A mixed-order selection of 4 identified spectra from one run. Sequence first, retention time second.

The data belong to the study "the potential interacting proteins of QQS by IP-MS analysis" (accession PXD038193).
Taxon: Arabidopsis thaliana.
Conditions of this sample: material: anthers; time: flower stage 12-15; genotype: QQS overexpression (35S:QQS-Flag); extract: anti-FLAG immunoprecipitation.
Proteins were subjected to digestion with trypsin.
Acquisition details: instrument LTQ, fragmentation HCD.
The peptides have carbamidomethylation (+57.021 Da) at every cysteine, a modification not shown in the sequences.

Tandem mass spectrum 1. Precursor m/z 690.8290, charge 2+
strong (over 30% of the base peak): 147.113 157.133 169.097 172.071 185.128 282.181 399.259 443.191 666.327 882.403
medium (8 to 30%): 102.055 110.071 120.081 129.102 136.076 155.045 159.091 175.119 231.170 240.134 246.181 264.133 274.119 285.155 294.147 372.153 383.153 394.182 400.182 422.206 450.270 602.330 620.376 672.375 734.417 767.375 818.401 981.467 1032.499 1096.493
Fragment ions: {"y1 +K": 147.113, "y2 +M(ox)": 294.147, "y4 +GA": 422.206, "y6 +PF": 666.327, "y7 +T": 767.375, "y8 +D": 882.403, "y9 +V": 981.467, "y10 +D": 1096.493, "b2 +GN": 172.071, "b3 +I": 285.155, "b4 +D": 400.182, "y1-H2O": 129.102, "y6-CH4SO": 602.330, "y8-CH4SO": 818.401, "y10-CH4SO": 1032.499, "b2-NH3": 155.045, "b4-NH3": 383.153, "imm F": 120.081}
Matches:
- GNIDVDTPFGAM(ox)K [99%]
tR = 29.9 min

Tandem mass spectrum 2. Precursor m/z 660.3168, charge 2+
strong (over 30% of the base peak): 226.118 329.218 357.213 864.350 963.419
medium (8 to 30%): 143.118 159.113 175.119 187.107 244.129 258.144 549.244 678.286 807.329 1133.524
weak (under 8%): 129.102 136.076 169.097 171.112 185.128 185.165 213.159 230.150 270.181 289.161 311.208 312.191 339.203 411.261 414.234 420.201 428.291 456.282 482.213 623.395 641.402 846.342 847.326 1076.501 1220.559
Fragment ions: {"y1 +R": 175.119, "y2 +N": 289.161, "y3 +M": 420.201, "y4 +E": 549.244, "y5 +E": 678.286, "y6 +E": 807.329, "y7 +G": 864.350, "y8 +V": 963.419, "y8++": 482.213, "y9 +L": 1076.501, "y10 +G": 1133.524, "y11 +S": 1220.559, "b2 +VS": 187.107, "b3 +G": 244.129, "b4 +L": 357.213, "b5 +V": 456.282, "y7-H2O": 846.342, "y7-NH3": 847.326, "b2-H2O": 169.097, "b3-H2O": 226.118, "b4-H2O": 339.203, "a2": 159.113, "a4": 329.218, "internal GL-CO": 143.118, "internal GL": 171.112, "internal LV-CO": 185.165, "internal LV": 213.159, "internal SGL": 258.144, "internal GLV": 270.181}
Matches:
- VSGLVGEEEMNR [99%]
tR = 20.5 min

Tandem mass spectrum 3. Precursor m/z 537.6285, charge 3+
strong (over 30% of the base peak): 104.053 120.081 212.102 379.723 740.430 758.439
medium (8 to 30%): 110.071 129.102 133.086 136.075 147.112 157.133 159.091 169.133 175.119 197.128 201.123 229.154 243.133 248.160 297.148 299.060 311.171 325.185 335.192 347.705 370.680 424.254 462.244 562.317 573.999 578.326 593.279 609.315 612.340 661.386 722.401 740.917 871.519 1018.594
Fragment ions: {"y1 +K": 147.112, "y2 +T": 248.160, "y3 +S": 335.192, "y5 +NL": 562.317, "y6 +V": 661.386, "y7 +P": 758.439, "y7++": 379.723, "y8 +L": 871.519, "y9 +F": 1018.594, "y10++ +H": 578.326, "b5": 593.279, "b5++": 297.148, "b6++ +F": 370.680, "y1-H2O": 129.102, "internal PV-CO": 169.133, "internal PV": 197.128, "internal LS": 201.123, "internal PN": 212.102, "internal PVN": 311.171, "internal PNI": 325.185, "internal LPVN": 424.254, "internal PNIH": 462.244, "internal PNIHF": 609.315, "internal PNIHFL": 722.401, "imm M": 104.053, "imm H": 110.071, "imm F": 120.081}
Matches:
- MPNIHFLPVNLSTK [99%]
tR = 50.1 min

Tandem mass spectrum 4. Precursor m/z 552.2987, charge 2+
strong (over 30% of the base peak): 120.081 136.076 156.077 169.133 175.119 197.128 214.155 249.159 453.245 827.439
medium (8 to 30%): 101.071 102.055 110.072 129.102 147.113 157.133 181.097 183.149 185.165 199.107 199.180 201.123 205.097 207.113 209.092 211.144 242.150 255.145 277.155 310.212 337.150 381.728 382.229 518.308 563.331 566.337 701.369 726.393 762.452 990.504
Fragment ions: {"y1 +R": 175.119, "y4 +QIF": 563.331, "y5 +Y": 726.393, "y6 +T": 827.439, "y7 +Y": 990.504, "b2 +LY": 277.155, "a2": 249.159, "imm Q": 101.071, "imm F": 120.081, "imm Y": 136.076}
Matches:
- LYTYQIFR [99%]
tR = 39.3 min